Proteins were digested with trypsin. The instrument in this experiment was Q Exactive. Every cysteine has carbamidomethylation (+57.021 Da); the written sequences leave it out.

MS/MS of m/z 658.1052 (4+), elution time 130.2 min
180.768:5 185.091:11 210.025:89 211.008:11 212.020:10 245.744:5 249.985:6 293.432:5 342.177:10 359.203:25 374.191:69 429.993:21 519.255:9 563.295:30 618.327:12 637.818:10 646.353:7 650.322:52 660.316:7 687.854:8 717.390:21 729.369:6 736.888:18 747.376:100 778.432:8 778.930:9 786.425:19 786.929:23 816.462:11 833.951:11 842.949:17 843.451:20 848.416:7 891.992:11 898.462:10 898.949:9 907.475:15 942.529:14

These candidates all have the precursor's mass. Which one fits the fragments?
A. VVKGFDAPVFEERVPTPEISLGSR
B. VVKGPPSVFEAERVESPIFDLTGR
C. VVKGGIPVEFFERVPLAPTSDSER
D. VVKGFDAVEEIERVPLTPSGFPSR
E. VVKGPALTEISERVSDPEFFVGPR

VVKGFDAVEEIERVPLTPSGFPSR, candidate D. A count of matched b and y ions gives 3 for A, 0 for B, 0 for C, 14 for D and 0 for E.

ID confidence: secure, 99%
Peak identities:
747.376,y7
374.191,y7^2+
650.322,y6
563.295,y5
359.203,y3
786.929,b14^2+ iso1
717.390,b7
843.451,y15^2+ iso1
786.425,b14^2+
736.888,b13^2+
842.949,y15^2+
907.475,y16^2+
816.462,b8
185.091,int PS
833.951,y15-H2O^2+
898.462,y16-H2O^2+
342.177,y3-NH3
778.930,y14^2+ iso1
898.949,y16-NH3^2+
778.432,y14^2+
848.416,y8
646.353,b6
729.369,y7-H2O